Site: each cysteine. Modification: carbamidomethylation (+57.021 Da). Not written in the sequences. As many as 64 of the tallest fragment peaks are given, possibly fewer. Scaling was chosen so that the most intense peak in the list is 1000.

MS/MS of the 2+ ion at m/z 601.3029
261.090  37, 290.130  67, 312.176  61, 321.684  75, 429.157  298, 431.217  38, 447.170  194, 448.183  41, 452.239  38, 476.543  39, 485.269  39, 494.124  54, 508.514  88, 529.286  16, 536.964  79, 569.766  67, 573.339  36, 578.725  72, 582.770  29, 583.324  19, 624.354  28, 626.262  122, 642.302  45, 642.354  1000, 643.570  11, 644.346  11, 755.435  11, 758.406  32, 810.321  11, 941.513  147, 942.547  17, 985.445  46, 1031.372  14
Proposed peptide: EMWIPQLER 90%
Modifications: none | Elemental formula: C54H84N14O15S | Share of listed intensity explained: 62% | Backbone bonds with an ion: 3 of 8 | Residues the ladder does not order: E1-M2, P5-R9
Peak labels:
m/z 642.35: y5
m/z 429.16: b3-H2O
m/z 447.17: b3
m/z 941.51: y7
m/z 321.68: y5++
m/z 261.09: b2
m/z 624.35: y5-H2O
m/z 755.44: y6

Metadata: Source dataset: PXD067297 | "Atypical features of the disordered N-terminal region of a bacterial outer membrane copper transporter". Sample source (organism): Caulobacter vibrioides NA1000. Recorded for this sample: strain: NA1000; medium: PYE. Digestion of the proteins employed trypsin. Run on timsTOF Pro.